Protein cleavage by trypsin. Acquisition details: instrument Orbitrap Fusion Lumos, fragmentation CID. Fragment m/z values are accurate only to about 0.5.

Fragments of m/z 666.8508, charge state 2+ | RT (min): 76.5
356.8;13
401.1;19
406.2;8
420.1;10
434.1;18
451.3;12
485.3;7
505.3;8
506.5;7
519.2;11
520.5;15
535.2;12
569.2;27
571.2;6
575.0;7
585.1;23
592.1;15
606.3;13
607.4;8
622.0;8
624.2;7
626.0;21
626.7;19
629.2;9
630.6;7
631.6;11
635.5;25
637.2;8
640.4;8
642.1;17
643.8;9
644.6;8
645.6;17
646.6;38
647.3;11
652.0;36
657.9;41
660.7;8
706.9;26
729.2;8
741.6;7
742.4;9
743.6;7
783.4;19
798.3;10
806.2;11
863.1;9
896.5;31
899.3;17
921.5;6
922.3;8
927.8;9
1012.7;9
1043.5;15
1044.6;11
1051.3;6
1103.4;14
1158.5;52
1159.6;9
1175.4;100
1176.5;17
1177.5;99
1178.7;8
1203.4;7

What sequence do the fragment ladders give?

Precursor: m/z 666.8508; charge: 2+; neutral mass: 1331.687 Da.

b ladder (N-terminus first), start = proton (1.007):
b1 434.1: +433.1 = E with the terminal +304.21
b2 505.3: +71.2 = A
b4 783.4: +278.1 = possibly D + Y, or F + M, or M + M(+15.99) (order not shown)
b5 896.5: +113.1 = L/I
b6 1043.5: +147.0 = F
b7 1158.5: +115.0 = D
The whole peptide (MH+ - H2O) lies 156.2 above the last b ion, matching R

Result: [TMTpro]-EA(278.1 Da)LFDR, incomplete where a mass is shown. L is written for L/I.

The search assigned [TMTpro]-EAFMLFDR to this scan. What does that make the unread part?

278.1 Da is FM, whose residues add up to 278.109.
Peptide mass: 1331.687 Da (calculated).

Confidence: very high
Fragment ions: y7 at 899.3, b1 +[TMTpro]-E at 434.1, b2 +A at 505.3, b4 +FM at 783.4, b5 +L at 896.5, b6 +F at 1043.5, b7 +D at 1158.5, y3-NH3 at 420.1, a1 at 406.2, a3 at 624.2, precursor-H2O++ at 657.9, b6 iso1 at 1044.6, b7 iso1 at 1159.6